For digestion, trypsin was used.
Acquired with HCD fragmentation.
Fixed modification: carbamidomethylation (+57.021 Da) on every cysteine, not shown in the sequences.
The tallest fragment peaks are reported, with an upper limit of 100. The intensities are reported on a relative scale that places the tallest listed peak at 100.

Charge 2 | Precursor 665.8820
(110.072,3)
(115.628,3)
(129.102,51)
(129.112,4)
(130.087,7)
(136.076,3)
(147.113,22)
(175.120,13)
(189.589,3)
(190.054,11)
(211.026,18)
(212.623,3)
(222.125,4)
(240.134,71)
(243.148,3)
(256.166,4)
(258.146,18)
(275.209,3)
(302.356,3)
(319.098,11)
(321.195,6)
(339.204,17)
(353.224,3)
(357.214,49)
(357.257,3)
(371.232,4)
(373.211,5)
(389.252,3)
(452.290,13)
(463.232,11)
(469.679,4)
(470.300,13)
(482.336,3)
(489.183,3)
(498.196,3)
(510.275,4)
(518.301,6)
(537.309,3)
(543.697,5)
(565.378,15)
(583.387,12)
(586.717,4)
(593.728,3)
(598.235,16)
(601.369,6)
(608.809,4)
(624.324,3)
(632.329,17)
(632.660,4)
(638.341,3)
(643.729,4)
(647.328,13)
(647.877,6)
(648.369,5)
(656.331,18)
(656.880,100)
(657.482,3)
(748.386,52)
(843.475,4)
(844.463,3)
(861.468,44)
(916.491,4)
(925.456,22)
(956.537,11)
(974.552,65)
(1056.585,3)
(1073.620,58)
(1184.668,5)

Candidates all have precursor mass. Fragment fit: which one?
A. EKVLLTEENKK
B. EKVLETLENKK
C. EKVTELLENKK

Answer: A

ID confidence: 0.99
What each peak is:
m/z 129.102: y1-H2O
m/z 130.087: y1-NH3
m/z 147.113: y1
m/z 240.134: b2-H2O
m/z 243.148: int NK
m/z 258.146: b2
m/z 275.209: y2
m/z 339.204: b3-H2O
m/z 357.214: b3
m/z 389.252: y3
m/z 452.290: b4-H2O
m/z 470.300: b4
m/z 518.301: y4
m/z 537.309: y9++
m/z 565.378: b5-H2O
m/z 583.387: b5
m/z 601.369: y10++
m/z 647.328: y5
m/z 656.880: prec-H2O++
m/z 748.386: y6
m/z 861.468: y7
m/z 956.537: y8-H2O
m/z 974.552: y8
m/z 1056.585: y9-NH3
m/z 1073.620: y9
m/z 1184.668: b10